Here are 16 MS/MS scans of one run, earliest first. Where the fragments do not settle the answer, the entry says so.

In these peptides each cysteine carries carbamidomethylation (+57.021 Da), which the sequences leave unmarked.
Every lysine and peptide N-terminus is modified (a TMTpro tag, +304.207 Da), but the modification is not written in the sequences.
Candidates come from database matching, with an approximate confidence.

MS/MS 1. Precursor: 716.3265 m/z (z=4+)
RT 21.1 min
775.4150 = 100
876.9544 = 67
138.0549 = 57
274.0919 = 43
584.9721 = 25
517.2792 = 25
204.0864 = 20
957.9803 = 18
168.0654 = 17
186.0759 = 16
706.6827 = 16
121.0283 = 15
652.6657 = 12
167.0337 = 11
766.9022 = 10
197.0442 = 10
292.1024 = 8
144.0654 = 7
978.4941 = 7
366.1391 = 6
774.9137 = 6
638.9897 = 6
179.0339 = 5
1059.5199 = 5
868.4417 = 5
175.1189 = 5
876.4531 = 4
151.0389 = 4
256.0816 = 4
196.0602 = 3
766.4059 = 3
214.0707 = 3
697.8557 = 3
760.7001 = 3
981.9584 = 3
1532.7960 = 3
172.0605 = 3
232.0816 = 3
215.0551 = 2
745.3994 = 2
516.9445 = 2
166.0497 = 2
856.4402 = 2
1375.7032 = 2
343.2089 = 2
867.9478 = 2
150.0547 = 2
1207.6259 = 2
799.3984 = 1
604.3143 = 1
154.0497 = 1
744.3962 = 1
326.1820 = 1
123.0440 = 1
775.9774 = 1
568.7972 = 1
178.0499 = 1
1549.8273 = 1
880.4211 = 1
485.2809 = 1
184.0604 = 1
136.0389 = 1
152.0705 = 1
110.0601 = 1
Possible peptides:
  RESESTAAAPAR plus O-linked sugar of composition HexNAc2Hex2NeuAc2 (+1312.455 Da), site not determined (highly likely)
Fragment assignments:
775.4150 = 100 = Y0++
876.9544 = 67 = Y1++
138.0549 = 57 = ox HexNAc fragment
274.0919 = 43 = ox NeuAc-H2O
584.9721 = 25 = Y1+++
517.2792 = 25 = Y0+++
204.0864 = 20 = ox HexNAc
957.9803 = 18 = ?
168.0654 = 17 = ox HexNAc-2H2O
186.0759 = 16 = ox HexNAc-H2O
706.6827 = 16 = ?
121.0283 = 15 = ?
652.6657 = 12 = ?
167.0337 = 11 = ?
766.9022 = 10 = ?
197.0442 = 10 = ?
292.1024 = 8 = ox NeuAc
144.0654 = 7 = ox HexNAc fragment
978.4941 = 7 = ?
366.1391 = 6 = ox HexHexNAc
774.9137 = 6 = ?
638.9897 = 6 = ?
179.0339 = 5 = ?
1059.5199 = 5 = ?
868.4417 = 5 = ?
175.1189 = 5 = y1
876.4531 = 4 = ?
151.0389 = 4 = ?
256.0816 = 4 = ?
196.0602 = 3 = ?
766.4059 = 3 = ?
214.0707 = 3 = ?
697.8557 = 3 = ?
760.7001 = 3 = ?
981.9584 = 3 = ?
1532.7960 = 3 = ?
172.0605 = 3 = ?
232.0816 = 3 = ?
215.0551 = 2 = ?
745.3994 = 2 = ?
516.9445 = 2 = ?
166.0497 = 2 = ?
856.4402 = 2 = ?
1375.7032 = 2 = b11
343.2089 = 2 = y3
867.9478 = 2 = ?
150.0547 = 2 = ?
1207.6259 = 2 = b9
799.3984 = 1 = ?
604.3143 = 1 = b9++
154.0497 = 1 = ?
744.3962 = 1 = y8
326.1820 = 1 = y3-NH3
123.0440 = 1 = ?
775.9774 = 1 = ?
568.7972 = 1 = b8++
178.0499 = 1 = ?
1549.8273 = 1 = Y0
880.4211 = 1 = ?
485.2809 = 1 = y5
184.0604 = 1 = ?
136.0389 = 1 = ?
152.0705 = 1 = ?
110.0601 = 1 = ?

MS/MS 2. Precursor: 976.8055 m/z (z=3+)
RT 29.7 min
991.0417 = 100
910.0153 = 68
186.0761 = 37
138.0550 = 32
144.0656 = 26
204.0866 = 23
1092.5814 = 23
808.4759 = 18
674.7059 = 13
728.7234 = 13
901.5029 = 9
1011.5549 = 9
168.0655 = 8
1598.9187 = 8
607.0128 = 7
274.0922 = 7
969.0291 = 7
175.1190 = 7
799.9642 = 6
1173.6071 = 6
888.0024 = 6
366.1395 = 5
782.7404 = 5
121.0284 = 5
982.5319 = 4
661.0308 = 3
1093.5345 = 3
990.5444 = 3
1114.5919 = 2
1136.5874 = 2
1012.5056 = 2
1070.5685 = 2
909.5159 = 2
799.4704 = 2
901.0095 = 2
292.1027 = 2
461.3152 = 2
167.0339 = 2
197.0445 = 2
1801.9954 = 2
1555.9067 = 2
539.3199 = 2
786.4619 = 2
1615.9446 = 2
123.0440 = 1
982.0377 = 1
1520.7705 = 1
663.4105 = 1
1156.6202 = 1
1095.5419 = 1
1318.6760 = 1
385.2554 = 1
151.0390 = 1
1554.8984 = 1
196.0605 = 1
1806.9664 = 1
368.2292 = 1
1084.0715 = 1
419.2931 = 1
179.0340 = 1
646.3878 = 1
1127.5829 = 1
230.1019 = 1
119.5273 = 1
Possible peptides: none found

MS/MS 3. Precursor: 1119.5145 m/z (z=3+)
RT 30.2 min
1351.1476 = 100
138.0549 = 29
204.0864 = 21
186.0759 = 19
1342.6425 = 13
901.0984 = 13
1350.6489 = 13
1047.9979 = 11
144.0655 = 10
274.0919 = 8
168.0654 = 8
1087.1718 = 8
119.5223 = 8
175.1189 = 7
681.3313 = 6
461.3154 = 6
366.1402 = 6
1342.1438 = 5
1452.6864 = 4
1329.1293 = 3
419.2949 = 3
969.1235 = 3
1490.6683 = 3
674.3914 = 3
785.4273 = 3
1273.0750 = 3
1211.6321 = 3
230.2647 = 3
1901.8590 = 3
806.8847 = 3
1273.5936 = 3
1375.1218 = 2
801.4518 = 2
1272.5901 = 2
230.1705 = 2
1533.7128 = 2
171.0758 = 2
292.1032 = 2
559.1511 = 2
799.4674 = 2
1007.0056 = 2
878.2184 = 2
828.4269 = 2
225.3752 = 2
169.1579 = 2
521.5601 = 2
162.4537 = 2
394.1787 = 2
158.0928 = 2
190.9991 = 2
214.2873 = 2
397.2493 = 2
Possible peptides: none found

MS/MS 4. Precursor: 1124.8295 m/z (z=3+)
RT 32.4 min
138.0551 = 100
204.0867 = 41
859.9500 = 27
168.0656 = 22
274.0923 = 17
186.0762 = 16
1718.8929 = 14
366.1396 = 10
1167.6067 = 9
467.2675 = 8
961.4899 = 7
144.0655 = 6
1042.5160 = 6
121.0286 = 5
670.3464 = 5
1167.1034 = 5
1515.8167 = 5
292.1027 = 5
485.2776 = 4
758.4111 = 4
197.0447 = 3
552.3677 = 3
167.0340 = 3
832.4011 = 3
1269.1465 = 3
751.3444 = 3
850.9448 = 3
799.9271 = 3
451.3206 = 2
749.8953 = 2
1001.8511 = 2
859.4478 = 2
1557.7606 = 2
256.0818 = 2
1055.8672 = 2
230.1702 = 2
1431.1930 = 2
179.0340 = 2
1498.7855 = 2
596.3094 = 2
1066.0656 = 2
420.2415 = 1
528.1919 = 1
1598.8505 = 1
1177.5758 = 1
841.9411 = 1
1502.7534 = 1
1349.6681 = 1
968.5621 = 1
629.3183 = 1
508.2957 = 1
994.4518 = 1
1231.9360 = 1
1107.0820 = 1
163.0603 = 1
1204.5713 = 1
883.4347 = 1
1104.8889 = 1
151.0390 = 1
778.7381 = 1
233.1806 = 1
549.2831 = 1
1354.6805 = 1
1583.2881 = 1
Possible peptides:
  DSEDNVTK plus an N-glycan near 1857 Da; its composition is open (highly likely)
Fragment assignments:
138.0551 = 100 = ox HexNAc fragment
204.0867 = 41 = ox HexNAc
859.9500 = 27 = Y1++
168.0656 = 22 = ox HexNAc-2H2O
274.0923 = 17 = ox NeuAc-H2O
186.0762 = 16 = ox HexNAc-H2O
1718.8929 = 14 = Y1
366.1396 = 10 = ox HexHexNAc
1167.6067 = 9 = ?
467.2675 = 8 = ?
961.4899 = 7 = Y2++
144.0655 = 6 = ox HexNAc fragment
1042.5160 = 6 = Y3++
121.0286 = 5 = ?
670.3464 = 5 = ?
1167.1034 = 5 = ?
1515.8167 = 5 = Y0
292.1027 = 5 = ox NeuAc
485.2776 = 4 = ?
758.4111 = 4 = Y0++
197.0447 = 3 = ?
552.3677 = 3 = y2
167.0340 = 3 = ?
832.4011 = 3 = ?
1269.1465 = 3 = ?
751.3444 = 3 = b4
850.9448 = 3 = ?
799.9271 = 3 = ?
451.3206 = 2 = y1
749.8953 = 2 = ?
1001.8511 = 2 = ?
859.4478 = 2 = ?
1557.7606 = 2 = ?
256.0818 = 2 = ?
1055.8672 = 2 = ?
230.1702 = 2 = ?
1431.1930 = 2 = ?
179.0340 = 2 = ?
1498.7855 = 2 = ?
596.3094 = 2 = ?
1066.0656 = 2 = ?
420.2415 = 1 = b1
528.1919 = 1 = ox Hex2HexNAc
1598.8505 = 1 = ?
1177.5758 = 1 = ?
841.9411 = 1 = ?
1502.7534 = 1 = ?
1349.6681 = 1 = ?
968.5621 = 1 = ?
629.3183 = 1 = ?
508.2957 = 1 = ?
994.4518 = 1 = ?
1231.9360 = 1 = ?
1107.0820 = 1 = ?
163.0603 = 1 = ?
1204.5713 = 1 = Y5++
883.4347 = 1 = ?
1104.8889 = 1 = ?
151.0390 = 1 = ?
778.7381 = 1 = ?
233.1806 = 1 = ?
549.2831 = 1 = ?
1354.6805 = 1 = ?
1583.2881 = 1 = ?

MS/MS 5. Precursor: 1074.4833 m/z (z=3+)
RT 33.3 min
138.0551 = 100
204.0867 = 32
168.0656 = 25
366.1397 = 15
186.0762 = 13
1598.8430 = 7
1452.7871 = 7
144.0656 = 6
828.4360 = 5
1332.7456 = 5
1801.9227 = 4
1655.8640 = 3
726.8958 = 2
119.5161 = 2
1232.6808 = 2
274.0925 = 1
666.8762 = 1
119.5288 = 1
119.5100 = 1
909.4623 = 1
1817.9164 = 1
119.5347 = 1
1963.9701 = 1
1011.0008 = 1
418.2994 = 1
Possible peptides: unassigned

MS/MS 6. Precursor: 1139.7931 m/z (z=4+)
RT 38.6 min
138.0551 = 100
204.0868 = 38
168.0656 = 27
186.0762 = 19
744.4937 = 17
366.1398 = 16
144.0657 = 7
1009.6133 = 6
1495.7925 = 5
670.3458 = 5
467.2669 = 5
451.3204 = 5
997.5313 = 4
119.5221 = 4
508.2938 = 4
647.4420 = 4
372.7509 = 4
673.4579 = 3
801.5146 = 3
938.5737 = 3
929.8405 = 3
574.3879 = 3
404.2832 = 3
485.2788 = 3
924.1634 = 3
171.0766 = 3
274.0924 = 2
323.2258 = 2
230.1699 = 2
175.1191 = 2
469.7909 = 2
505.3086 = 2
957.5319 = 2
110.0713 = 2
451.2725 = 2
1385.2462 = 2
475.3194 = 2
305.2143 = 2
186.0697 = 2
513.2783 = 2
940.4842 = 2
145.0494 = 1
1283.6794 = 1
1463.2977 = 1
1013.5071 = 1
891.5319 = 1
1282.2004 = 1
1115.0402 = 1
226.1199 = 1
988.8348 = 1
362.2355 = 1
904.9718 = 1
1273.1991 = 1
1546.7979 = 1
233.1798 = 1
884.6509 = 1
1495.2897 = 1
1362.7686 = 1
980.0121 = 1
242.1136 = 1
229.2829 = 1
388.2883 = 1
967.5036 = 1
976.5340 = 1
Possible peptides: no peptide assigned

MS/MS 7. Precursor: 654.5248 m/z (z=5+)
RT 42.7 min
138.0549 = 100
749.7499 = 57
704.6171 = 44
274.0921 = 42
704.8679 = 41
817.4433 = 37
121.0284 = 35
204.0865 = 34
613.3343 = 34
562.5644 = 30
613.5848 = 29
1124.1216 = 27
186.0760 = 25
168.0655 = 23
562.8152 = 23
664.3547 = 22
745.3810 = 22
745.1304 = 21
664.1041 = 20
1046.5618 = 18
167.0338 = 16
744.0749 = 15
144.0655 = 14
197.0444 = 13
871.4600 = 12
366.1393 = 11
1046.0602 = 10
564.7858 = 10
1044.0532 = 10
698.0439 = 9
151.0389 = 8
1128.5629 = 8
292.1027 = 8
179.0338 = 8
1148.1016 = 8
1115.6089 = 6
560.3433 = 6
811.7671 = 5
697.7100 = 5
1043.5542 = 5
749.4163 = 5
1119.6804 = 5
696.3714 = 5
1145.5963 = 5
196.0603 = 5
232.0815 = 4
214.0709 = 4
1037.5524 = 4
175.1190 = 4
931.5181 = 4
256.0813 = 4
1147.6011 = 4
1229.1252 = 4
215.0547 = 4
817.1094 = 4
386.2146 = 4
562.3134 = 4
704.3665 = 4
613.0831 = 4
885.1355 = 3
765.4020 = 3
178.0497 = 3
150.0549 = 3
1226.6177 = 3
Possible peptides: none found

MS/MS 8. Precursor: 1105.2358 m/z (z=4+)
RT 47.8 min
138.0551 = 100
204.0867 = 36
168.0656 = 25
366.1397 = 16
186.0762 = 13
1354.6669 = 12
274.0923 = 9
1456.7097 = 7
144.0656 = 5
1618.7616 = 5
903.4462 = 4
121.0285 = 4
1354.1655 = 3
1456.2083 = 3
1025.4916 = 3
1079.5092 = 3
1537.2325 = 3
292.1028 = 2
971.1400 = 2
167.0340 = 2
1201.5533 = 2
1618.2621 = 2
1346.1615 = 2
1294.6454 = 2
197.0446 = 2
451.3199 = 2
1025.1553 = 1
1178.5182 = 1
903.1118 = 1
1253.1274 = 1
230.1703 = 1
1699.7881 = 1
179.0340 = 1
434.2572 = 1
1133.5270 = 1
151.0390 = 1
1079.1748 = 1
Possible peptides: no peptide assigned

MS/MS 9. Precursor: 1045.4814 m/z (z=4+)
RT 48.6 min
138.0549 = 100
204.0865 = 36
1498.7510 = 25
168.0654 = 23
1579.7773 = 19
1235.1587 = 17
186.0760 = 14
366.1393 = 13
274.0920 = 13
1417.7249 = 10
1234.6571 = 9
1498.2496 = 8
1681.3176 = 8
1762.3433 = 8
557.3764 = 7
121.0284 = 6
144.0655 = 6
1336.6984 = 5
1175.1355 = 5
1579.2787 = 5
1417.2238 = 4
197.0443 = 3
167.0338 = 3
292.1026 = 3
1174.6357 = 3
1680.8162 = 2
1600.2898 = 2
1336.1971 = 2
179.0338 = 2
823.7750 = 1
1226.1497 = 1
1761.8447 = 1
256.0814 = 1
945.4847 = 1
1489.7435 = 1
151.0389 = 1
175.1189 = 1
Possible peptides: unidentified

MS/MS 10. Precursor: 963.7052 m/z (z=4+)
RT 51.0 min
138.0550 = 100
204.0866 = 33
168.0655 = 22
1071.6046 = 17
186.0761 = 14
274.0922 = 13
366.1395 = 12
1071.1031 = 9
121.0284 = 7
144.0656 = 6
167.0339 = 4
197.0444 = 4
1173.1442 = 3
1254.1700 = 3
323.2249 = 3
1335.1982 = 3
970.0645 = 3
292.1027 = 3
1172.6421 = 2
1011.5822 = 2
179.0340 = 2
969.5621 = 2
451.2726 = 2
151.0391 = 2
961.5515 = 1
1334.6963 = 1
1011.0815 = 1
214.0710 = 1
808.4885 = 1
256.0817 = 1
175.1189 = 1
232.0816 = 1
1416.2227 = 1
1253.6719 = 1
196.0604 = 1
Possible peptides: unassigned

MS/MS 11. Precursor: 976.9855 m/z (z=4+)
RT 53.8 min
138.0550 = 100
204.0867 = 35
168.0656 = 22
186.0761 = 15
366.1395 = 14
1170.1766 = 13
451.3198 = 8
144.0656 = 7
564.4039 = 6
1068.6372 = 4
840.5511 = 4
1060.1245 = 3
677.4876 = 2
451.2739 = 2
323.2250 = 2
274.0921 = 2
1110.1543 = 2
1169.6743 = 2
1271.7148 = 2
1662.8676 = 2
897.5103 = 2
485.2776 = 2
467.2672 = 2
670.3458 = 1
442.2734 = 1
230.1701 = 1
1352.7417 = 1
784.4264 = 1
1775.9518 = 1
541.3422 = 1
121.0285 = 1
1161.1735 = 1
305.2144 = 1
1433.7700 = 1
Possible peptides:
  HVNEINATIYLLK plus an N-glycan near 1769 Da; its composition is open (highly likely)
Fragment assignments:
138.0550 = 100 = ox HexNAc fragment
204.0867 = 35 = ox HexNAc
168.0656 = 22 = ox HexNAc-2H2O
186.0761 = 15 = ox HexNAc-H2O
366.1395 = 14 = ox HexHexNAc
1170.1766 = 13 = Y1++
451.3198 = 8 = y1
144.0656 = 7 = ox HexNAc fragment
564.4039 = 6 = y2
1068.6372 = 4 = Y0++
840.5511 = 4 = y4
1060.1245 = 3 = ?
677.4876 = 2 = y3
451.2739 = 2 = ?
323.2250 = 2 = ?
274.0921 = 2 = ?
1110.1543 = 2 = ?
1169.6743 = 2 = ?
1271.7148 = 2 = Y2++
1662.8676 = 2 = ?
897.5103 = 2 = b5
485.2776 = 2 = ?
467.2672 = 2 = ?
670.3458 = 1 = ?
442.2734 = 1 = b1
230.1701 = 1 = ?
1352.7417 = 1 = Y3++
784.4264 = 1 = b4
1775.9518 = 1 = ?
541.3422 = 1 = b2
121.0285 = 1 = ?
1161.1735 = 1 = ?
305.2144 = 1 = cleaved tag
1433.7700 = 1 = Y4++

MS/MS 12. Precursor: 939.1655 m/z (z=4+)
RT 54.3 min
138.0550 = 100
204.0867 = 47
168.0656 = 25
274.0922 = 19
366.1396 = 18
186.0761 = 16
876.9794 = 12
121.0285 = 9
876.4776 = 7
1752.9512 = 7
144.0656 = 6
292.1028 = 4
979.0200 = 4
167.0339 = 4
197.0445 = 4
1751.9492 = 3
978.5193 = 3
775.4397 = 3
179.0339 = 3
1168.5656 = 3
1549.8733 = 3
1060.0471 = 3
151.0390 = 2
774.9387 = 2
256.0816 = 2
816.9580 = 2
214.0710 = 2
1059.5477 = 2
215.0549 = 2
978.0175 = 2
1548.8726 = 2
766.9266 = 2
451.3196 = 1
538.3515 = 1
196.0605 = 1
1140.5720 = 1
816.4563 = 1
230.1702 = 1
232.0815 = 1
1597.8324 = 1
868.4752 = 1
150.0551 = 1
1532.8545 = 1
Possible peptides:
  TLFCN(HexNAc4Hex5NeuAc2)ASK (highly likely)
PTMs: an N-glycan of composition HexNAc4Hex5NeuAc2 on N5
Chemical formula: C140[13C]14H251N19[15N]4O80S
Monoisotopic mass: 3752.6351 Da
Taxon: Homo sapiens
Fragment assignments:
138.0550 = 100 = ox HexNAc fragment
204.0867 = 47 = ox HexNAc
168.0656 = 25 = ox HexNAc-2H2O
274.0922 = 19 = ox NeuAc-H2O
366.1396 = 18 = ox HexHexNAc
186.0761 = 16 = ox HexNAc-H2O
876.9794 = 12 = Y1++ M+1
121.0285 = 9 = ?
876.4776 = 7 = Y1++
1752.9512 = 7 = ?
144.0656 = 6 = ox HexNAc fragment
292.1028 = 4 = ox NeuAc
979.0200 = 4 = Y2++ M+2
167.0339 = 4 = ?
197.0445 = 4 = ?
1751.9492 = 3 = Y1
978.5193 = 3 = Y2++ M+1
775.4397 = 3 = Y0++ M+1
179.0339 = 3 = ?
1168.5656 = 3 = ?
1549.8733 = 3 = Y0 M+1
1060.0471 = 3 = ?
151.0390 = 2 = ?
774.9387 = 2 = Y0++
256.0816 = 2 = ?
816.9580 = 2 = ?
214.0710 = 2 = ?
1059.5477 = 2 = ?
215.0549 = 2 = ?
978.0175 = 2 = Y2++
1548.8726 = 2 = Y0
766.9266 = 2 = ?
451.3196 = 1 = y1
538.3515 = 1 = y2
196.0605 = 1 = ?
1140.5720 = 1 = ?
816.4563 = 1 = ?
230.1702 = 1 = ?
232.0815 = 1 = ?
1597.8324 = 1 = ?
868.4752 = 1 = ?
150.0551 = 1 = ?
1532.8545 = 1 = ?

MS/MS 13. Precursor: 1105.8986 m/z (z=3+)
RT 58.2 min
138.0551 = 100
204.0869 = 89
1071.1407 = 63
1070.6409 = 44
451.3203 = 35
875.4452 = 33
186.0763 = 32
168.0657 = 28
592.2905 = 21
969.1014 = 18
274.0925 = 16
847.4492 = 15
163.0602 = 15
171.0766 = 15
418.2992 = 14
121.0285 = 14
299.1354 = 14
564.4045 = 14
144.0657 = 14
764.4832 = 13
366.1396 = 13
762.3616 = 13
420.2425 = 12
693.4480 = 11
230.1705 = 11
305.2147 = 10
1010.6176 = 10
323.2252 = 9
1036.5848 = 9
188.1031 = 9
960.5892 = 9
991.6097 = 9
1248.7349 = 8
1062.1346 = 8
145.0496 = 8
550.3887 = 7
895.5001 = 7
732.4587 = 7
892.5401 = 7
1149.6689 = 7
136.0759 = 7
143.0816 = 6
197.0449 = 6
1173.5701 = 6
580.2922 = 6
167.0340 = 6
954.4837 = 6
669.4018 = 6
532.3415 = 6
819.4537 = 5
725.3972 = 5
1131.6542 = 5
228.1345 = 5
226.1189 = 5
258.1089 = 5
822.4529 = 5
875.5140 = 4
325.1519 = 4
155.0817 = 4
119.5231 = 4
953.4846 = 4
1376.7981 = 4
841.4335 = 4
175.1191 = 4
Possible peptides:
  ISNLTIVQAEIK plus an N-glycan near 1378 Da; its composition is open (highly likely)
Fragment assignments:
138.0551 = 100 = ox HexNAc fragment
204.0869 = 89 = ox HexNAc
1071.1407 = 63 = Y1++ M+1
1070.6409 = 44 = Y1++
451.3203 = 35 = y1
875.4452 = 33 = ?
186.0763 = 32 = ox HexNAc-H2O
168.0657 = 28 = ox HexNAc-2H2O
592.2905 = 21 = ?
969.1014 = 18 = Y0++
274.0925 = 16 = ?
847.4492 = 15 = ?
163.0602 = 15 = ?
171.0766 = 15 = ?
418.2992 = 14 = b1
121.0285 = 14 = ?
299.1354 = 14 = ?
564.4045 = 14 = y2
144.0657 = 14 = ox HexNAc fragment
764.4832 = 13 = y4
366.1396 = 13 = ox HexHexNAc
762.3616 = 13 = ?
420.2425 = 12 = ?
693.4480 = 11 = y3
230.1705 = 11 = ?
305.2147 = 10 = cleaved tag
1010.6176 = 10 = ?
323.2252 = 9 = ?
1036.5848 = 9 = ?
188.1031 = 9 = ?
960.5892 = 9 = ?
991.6097 = 9 = y6
1248.7349 = 8 = ?
1062.1346 = 8 = ?
145.0496 = 8 = ?
550.3887 = 7 = ?
895.5001 = 7 = ?
732.4587 = 7 = b4
892.5401 = 7 = y5
1149.6689 = 7 = ?
136.0759 = 7 = ?
143.0816 = 6 = ?
197.0449 = 6 = ?
1173.5701 = 6 = ?
580.2922 = 6 = ?
167.0340 = 6 = ?
954.4837 = 6 = ?
669.4018 = 6 = ?
532.3415 = 6 = ?
819.4537 = 5 = ?
725.3972 = 5 = ?
1131.6542 = 5 = ?
228.1345 = 5 = NL internal
226.1189 = 5 = ?
258.1089 = 5 = ?
822.4529 = 5 = ?
875.5140 = 4 = y5-NH3
325.1519 = 4 = ?
155.0817 = 4 = ?
119.5231 = 4 = ?
953.4846 = 4 = ?
1376.7981 = 4 = ?
841.4335 = 4 = ?
175.1191 = 4 = ?

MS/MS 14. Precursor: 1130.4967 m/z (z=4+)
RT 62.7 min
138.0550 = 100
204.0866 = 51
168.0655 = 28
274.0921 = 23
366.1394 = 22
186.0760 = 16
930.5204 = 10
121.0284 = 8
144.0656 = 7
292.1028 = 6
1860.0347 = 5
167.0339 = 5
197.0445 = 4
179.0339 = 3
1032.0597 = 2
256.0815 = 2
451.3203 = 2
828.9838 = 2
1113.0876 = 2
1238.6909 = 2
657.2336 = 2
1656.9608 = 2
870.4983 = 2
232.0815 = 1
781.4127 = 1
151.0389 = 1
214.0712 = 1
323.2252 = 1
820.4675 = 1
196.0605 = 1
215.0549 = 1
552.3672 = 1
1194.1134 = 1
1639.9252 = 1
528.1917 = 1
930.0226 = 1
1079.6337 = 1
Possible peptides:
  AFGSNPN(HexNAc5Hex6NeuAc3)LTK isolated at M+1 (highly likely)
PTMs: an N-glycan of composition HexNAc5Hex6NeuAc3 on N7
Chemical formula: C171[13C]14H299N23[15N]4O100
Monoisotopic mass: 4516.9493 Da
Taxon: Homo sapiens
Fragment assignments:
138.0550 = 100 = ox HexNAc fragment
204.0866 = 51 = ox HexNAc
168.0655 = 28 = ox HexNAc-2H2O
274.0921 = 23 = ox NeuAc-H2O
366.1394 = 22 = ox HexHexNAc
186.0760 = 16 = ox HexNAc-H2O
930.5204 = 10 = Y1++
121.0284 = 8 = ?
144.0656 = 7 = ox HexNAc fragment
292.1028 = 6 = ox NeuAc
1860.0347 = 5 = Y1
167.0339 = 5 = ?
197.0445 = 4 = ?
179.0339 = 3 = ?
1032.0597 = 2 = Y2++
256.0815 = 2 = ?
451.3203 = 2 = y1
828.9838 = 2 = Y0++
1113.0876 = 2 = Y3++
1238.6909 = 2 = ?
657.2336 = 2 = ox HexHexNAcNeuAc
1656.9608 = 2 = Y0
870.4983 = 2 = ?
232.0815 = 1 = ?
781.4127 = 1 = b5
151.0389 = 1 = ?
214.0712 = 1 = ?
323.2252 = 1 = ?
820.4675 = 1 = ?
196.0605 = 1 = ?
215.0549 = 1 = ?
552.3672 = 1 = y2
1194.1134 = 1 = Y4++
1639.9252 = 1 = ?
528.1917 = 1 = ox Hex2HexNAc
930.0226 = 1 = ?
1079.6337 = 1 = ?

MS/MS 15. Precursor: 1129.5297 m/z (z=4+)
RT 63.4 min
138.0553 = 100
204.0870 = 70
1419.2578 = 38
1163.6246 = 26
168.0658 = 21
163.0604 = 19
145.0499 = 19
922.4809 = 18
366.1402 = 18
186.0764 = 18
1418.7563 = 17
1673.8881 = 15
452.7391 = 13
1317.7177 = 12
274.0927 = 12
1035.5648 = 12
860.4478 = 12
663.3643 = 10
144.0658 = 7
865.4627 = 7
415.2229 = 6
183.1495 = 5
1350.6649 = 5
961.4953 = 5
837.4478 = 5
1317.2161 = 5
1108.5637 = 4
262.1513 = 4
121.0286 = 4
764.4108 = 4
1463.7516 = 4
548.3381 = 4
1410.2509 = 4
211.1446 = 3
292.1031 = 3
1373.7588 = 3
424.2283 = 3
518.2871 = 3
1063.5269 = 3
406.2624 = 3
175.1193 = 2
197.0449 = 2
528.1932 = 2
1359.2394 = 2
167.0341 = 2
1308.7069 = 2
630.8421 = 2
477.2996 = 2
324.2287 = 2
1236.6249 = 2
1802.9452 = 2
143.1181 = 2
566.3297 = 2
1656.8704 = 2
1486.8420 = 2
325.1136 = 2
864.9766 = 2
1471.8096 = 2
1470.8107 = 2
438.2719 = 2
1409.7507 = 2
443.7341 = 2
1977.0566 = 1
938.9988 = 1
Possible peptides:
  TAADTTGLQPILNQFTPANISR carrying about 1882 Da of N-glycan of unsettled composition (highly likely)
Fragment assignments:
138.0553 = 100 = ox HexNAc fragment
204.0870 = 70 = ox HexNAc
1419.2578 = 38 = Y1++ M+1
1163.6246 = 26 = b9
168.0658 = 21 = ox HexNAc-2H2O
163.0604 = 19 = ?
145.0499 = 19 = ?
922.4809 = 18 = b7
366.1402 = 18 = ox HexHexNAc
186.0764 = 18 = ox HexNAc-H2O
1418.7563 = 17 = Y1++
1673.8881 = 15 = ?
452.7391 = 13 = ?
1317.7177 = 12 = Y0++ M+1
274.0927 = 12 = ox NeuAc-H2O
1035.5648 = 12 = b8
860.4478 = 12 = ?
663.3643 = 10 = b4
144.0658 = 7 = ox HexNAc fragment
865.4627 = 7 = b6
415.2229 = 6 = ?
183.1495 = 5 = PI-CO internal
1350.6649 = 5 = ?
961.4953 = 5 = ?
837.4478 = 5 = ?
1317.2161 = 5 = Y0++
1108.5637 = 4 = ?
262.1513 = 4 = y2
121.0286 = 4 = ?
764.4108 = 4 = b5
1463.7516 = 4 = ?
548.3381 = 4 = b3
1410.2509 = 4 = ?
211.1446 = 3 = PI internal
292.1031 = 3 = ox NeuAc
1373.7588 = 3 = b11
424.2283 = 3 = ?
518.2871 = 3 = ?
1063.5269 = 3 = ?
406.2624 = 3 = b1
175.1193 = 2 = y1
197.0449 = 2 = ?
528.1932 = 2 = ox Hex2HexNAc
1359.2394 = 2 = ?
167.0341 = 2 = ?
1308.7069 = 2 = ?
630.8421 = 2 = y11++
477.2996 = 2 = b2
324.2287 = 2 = PIL internal
1236.6249 = 2 = ?
1802.9452 = 2 = ?
143.1181 = 2 = ?
566.3297 = 2 = PILNQ internal
1656.8704 = 2 = ?
1486.8420 = 2 = b12
325.1136 = 2 = ?
864.9766 = 2 = ?
1471.8096 = 2 = y13 M+1
1470.8107 = 2 = y13
438.2719 = 2 = PILN internal
1409.7507 = 2 = ?
443.7341 = 2 = ?
1977.0566 = 1 = b16
938.9988 = 1 = ?

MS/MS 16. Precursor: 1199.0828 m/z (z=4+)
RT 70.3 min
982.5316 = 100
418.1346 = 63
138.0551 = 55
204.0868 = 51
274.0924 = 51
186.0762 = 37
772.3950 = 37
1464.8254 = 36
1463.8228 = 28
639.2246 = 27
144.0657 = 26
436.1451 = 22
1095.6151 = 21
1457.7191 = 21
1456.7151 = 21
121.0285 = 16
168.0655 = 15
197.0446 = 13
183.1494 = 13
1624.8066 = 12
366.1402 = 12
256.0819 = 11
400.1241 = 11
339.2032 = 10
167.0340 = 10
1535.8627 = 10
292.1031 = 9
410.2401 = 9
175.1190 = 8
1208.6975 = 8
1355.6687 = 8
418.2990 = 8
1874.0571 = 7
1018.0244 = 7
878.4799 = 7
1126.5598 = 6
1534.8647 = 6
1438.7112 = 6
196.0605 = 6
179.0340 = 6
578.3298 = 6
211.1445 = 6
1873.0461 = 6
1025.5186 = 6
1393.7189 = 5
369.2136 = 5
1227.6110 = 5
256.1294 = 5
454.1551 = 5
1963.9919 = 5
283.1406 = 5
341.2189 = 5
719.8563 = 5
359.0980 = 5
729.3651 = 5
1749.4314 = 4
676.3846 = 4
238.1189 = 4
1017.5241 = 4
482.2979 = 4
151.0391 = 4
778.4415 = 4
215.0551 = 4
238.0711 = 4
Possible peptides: none found

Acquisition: The sample material stems from Homo sapiens. Experimental condition: material: aortic valve leaflet; extract: guanidine HCl extract, glycopeptide enriched (HILIC-Z); multiplexed groups: control valve, noncalcified and calcified regions of diseased valve, pooled reference. The protease used was trypsin. For these measurements the instrument was Orbitrap Ascend and fragmentation was done by HCD.